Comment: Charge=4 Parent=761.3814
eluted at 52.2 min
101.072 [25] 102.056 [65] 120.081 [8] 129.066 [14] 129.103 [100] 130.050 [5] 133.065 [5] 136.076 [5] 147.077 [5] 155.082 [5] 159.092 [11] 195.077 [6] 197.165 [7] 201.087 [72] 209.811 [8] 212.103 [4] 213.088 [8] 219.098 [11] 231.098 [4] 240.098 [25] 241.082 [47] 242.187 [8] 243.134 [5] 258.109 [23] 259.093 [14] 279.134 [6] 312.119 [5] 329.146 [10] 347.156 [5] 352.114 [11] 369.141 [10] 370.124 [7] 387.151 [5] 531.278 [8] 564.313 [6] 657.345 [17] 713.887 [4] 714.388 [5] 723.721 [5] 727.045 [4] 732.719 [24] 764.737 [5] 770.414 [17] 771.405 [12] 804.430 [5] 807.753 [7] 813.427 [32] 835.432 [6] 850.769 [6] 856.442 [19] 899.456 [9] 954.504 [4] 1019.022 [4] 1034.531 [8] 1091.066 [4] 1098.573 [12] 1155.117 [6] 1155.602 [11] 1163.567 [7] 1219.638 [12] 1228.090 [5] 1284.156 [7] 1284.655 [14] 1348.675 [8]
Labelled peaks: 101.072 = imm Q; 102.056 = imm E; 201.087 = y2-H2O; 219.098 = y2; 242.187 = b2; 329.146 = y3-H2O; 347.156 = y3; 369.141 = int EEQ-H2O; 387.151 = int EEQ; 531.278 = b5; 564.313 = b10^2+; 657.345 = b12^2+; 713.887 = b13^2+; 714.388 = b13^2+ isotope; 732.719 = b19^3+; 770.414 = b20^3+; 771.405 = b14^2+; 813.427 = b21^3+; 835.432 = b15^2+; 856.442 = b22^3+; 899.456 = b23^3+; 1098.573 = b19^2+; 1155.117 = b20^2+; 1219.638 = b21^2+; 1284.156 = b22^2+; 1284.655 = b22^2+ isotope; 1348.675 = b23^2+
Putative IDs: {"KLSSDVRNLNADLDQIREQLEEEQEA": "99%"}
Mass error: +2.1 ppm | Intensity explained: 51% | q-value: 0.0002

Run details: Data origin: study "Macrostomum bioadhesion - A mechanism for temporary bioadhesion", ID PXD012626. Biological source: Macrostomum lignano. Recorded for this sample: strain: DV1; material: tail tissue; extract: deglycosylated. Proteolytic enzyme: Lys-N. Peptides were fragmented with HCD and the spectra were recorded on Q Exactive.